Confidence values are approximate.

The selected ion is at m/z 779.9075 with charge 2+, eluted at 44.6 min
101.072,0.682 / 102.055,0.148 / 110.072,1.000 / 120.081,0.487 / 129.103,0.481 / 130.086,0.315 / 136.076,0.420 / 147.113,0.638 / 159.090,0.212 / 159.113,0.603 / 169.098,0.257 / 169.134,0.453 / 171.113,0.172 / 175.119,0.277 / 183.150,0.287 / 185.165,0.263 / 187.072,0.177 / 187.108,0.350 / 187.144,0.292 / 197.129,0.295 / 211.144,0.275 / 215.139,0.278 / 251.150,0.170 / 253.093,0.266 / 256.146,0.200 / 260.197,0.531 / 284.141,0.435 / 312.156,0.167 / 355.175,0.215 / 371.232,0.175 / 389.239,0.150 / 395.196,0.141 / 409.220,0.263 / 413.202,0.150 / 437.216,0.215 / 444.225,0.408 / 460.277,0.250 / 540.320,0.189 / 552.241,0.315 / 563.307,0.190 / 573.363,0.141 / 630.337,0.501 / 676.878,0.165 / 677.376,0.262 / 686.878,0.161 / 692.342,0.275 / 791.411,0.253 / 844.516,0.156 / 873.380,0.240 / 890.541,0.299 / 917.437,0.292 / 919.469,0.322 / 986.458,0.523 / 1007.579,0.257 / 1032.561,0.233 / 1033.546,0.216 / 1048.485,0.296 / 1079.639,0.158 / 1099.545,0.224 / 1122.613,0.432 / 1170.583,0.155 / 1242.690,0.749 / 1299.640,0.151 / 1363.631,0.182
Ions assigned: 102.06 [imm. E], 110.07 [imm. H], 129.10 [y1-H2O], 130.09 [y1-NH3], 136.08 [imm. Y], 147.11 [y1], 187.07 [b2], 260.20 [y2], 371.23 [y3-H2O], 389.24 [y3], 409.22 [a4], 437.22 [b4], 460.28 [y4], 552.24 [b5], 573.36 [y5], 630.34 [y11(2+)], 686.88 [y12(2+)], 844.52 [y8], 873.38 [b8], 986.46 [b9], 1007.58 [y9], 1099.55 [b10], 1122.61 [y10], 1170.58 [b11]
Ranked matches:
#1 GELHDYSALLAELK [0.99]
Modified residues: none | Error: -2.2 ppm | Cleavages seen: 11 of 13 | Cleavage: one end was not made by the enzyme | Residues the ladder does not order: G1-E2, S7-A8

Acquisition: Proteins were subjected to digestion with trypsin. Instrument used: Q Exactive.